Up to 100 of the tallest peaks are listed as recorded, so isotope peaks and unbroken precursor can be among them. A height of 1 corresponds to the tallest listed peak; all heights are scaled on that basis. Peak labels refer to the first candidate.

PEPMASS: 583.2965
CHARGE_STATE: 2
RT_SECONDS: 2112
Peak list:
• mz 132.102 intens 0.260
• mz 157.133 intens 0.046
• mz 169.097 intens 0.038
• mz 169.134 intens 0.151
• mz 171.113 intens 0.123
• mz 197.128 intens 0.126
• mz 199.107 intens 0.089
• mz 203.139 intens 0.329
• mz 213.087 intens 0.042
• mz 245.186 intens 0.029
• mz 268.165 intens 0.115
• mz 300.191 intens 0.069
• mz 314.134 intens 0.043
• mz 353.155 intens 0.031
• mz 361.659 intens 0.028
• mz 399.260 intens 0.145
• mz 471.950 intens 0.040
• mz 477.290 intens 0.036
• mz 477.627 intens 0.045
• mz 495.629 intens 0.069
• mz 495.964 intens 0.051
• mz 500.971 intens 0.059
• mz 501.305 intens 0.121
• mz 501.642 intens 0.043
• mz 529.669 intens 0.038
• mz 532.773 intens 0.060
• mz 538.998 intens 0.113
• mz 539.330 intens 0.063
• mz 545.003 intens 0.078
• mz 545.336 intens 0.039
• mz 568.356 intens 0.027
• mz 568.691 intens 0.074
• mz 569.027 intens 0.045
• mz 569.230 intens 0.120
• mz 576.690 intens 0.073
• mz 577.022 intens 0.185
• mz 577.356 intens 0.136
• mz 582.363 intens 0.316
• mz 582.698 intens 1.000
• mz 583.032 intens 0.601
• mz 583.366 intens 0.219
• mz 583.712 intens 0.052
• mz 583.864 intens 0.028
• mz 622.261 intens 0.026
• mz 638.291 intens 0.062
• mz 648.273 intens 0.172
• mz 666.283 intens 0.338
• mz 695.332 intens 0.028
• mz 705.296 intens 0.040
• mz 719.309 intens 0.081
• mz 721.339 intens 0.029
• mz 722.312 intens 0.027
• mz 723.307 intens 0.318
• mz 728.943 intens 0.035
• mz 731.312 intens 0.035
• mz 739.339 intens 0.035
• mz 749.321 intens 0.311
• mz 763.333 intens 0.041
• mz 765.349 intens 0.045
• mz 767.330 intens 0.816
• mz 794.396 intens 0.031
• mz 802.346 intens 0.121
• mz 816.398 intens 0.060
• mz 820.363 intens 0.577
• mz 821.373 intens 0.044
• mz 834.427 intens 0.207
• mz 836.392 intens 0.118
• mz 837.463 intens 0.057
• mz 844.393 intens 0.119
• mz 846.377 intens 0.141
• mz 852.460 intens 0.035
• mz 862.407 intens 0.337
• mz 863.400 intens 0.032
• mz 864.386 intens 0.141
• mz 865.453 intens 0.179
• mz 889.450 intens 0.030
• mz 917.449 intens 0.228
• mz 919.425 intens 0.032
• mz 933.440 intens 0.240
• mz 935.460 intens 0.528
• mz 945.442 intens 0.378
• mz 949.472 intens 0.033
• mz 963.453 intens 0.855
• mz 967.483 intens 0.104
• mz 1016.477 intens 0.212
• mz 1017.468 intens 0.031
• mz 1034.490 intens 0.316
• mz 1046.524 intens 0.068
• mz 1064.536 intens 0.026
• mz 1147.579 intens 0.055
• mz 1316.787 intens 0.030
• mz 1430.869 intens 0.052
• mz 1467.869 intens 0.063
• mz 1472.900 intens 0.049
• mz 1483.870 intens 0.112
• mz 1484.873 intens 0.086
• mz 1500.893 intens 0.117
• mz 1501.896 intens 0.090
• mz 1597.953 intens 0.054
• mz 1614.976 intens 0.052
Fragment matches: y_1 at 132.102 | internal-PV-CO at 169.134 | a_2 at 171.113 | internal-PV at 197.128 | b_2 at 199.107 | y_2 at 203.139 | internal-PD at 213.087 | internal-PVA at 268.165 | b_3 at 314.134 | internal-TNH at 353.155 | y_4 at 399.260 | y_10(2+) at 532.773 | a_6 at 638.291 | b_6-H2O at 648.273 | b_6 at 666.283 | a_7 at 739.339 | b_7-H2O at 749.321 | b_7 at 767.330 | a_8 at 836.392 | b_8-H2O at 846.377 | y_8 at 852.460 | b_8 at 864.386 | a_9 at 935.460 | b_9-H2O at 945.442 | y_9-H2O at 949.472 | b_9 at 963.453 | y_9 at 967.483 | b_10-H2O at 1016.477 | b_10-NH3 at 1017.468 | b_10 at 1034.490 | y_10-H2O at 1046.524 | y_10 at 1064.536
Best hit: TPDTNHTPVAL - 99%
Chemical formula: C50H80N14O18 | Calculated monoisotopic mass: 1164.5775 Da | Precursor mass error: +0.8 ppm | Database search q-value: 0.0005 | Source protein: NF-kappa-B inhibitor beta (NFKBIB, Q15653) | Residues: 169-179 | Organism: Homo sapiens

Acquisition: The sample under study is from Homo sapiens. The peptides were measured without protease digestion. These spectra were measured on Q Exactive.